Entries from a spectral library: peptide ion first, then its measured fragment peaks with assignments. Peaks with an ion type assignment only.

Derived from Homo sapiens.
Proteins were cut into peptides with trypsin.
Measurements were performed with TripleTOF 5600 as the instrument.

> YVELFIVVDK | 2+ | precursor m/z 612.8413
[84.081, 23] "immonium K-17"
[120.082, 100] "immonium F"
[136.077, 78] "immonium Y"
[147.115, 25] "y1"
[235.147, 96] "a2"
[263.135, 45] "b2"
[342.201, 22] "int VEL"
[361.203, 41] "y3"
[390.201, 29] "int ELF"
[720.427, 34] "y6"
[962.558, 74] "y8"
[963.544, 36] "b8"
Certainty: firm, 98%